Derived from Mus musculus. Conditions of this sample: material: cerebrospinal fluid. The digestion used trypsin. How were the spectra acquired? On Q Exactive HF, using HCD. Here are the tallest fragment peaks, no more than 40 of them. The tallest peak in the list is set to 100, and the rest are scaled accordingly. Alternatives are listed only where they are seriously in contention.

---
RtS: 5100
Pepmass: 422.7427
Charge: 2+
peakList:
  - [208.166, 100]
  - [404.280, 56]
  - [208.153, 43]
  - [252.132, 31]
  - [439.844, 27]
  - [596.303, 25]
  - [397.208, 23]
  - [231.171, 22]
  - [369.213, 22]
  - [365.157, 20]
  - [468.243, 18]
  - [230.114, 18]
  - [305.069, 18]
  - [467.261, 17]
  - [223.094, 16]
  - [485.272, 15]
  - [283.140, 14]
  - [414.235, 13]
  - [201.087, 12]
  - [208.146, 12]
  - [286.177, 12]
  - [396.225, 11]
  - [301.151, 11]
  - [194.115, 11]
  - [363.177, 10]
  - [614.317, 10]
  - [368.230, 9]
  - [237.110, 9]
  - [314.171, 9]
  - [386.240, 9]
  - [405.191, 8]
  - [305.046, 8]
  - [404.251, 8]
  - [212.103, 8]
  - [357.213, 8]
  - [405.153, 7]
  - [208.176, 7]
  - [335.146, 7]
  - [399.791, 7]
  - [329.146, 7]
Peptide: QTALAELV
Conf.: confident, 99%
Other contenders: n/a
Elemental formula: C37H65N9O13; Monoisotopic mass: 843.4702 Da; Share of listed intensity explained: 35%; Cleavages seen: 5 of 7; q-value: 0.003; Protein match: Albumin (Alb, P07724); Measured neutral mass: 843.471 Da; Cleavage: one end was not made by the enzyme
Peaks accounted for: b2-H2O = 212.103, b2 = 230.114, y2 = 231.171, b3-H2O = 283.140, internal TAL = 286.177, b3 = 301.151, internal LAE = 314.171, internal TALA = 357.213, a4 = 386.240, b4-H2O = 396.225, b4-NH3 = 397.208, b4 = 414.235, b5-H2O = 467.261, b5-NH3 = 468.243, b5 = 485.272, b6-H2O = 596.303, b6 = 614.317